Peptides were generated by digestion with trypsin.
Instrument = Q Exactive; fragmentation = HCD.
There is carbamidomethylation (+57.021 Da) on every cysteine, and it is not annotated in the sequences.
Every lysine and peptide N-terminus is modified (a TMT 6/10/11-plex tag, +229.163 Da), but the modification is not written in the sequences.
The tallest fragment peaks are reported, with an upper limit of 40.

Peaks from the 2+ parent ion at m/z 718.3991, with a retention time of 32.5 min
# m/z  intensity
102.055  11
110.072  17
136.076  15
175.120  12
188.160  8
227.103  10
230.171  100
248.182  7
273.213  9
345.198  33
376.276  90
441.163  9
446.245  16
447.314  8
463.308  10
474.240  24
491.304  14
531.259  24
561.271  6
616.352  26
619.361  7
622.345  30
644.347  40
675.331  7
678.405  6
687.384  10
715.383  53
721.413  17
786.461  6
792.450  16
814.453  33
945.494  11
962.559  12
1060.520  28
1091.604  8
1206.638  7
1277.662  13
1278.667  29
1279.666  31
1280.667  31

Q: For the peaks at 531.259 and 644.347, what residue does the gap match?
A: The two peaks differ by 113.088; this matches leucine or isoleucine (L/I), residue mass 113.084.

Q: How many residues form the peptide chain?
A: Length: 9 residues.

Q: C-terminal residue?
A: Lysine, written K.

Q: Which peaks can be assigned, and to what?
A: 102.06 -> imm. E | 230.17 -> whole tag | 345.20 -> b1 | 376.28 -> y1 | 446.25 -> a2 | 474.24 -> b2 | 491.30 -> y2 | 531.26 -> b3 | 616.35 -> a4 | 622.35 -> y3 | 644.35 -> b4 | 715.38 -> b5 | 721.41 -> y4 | 786.46 -> a6 | 792.45 -> y5 | 814.45 -> b6 | 945.49 -> b7 | 962.56 -> y7 | 1060.52 -> b8 | 1091.60 -> y8

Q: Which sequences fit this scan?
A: DEGLAVMDK, confident, 99%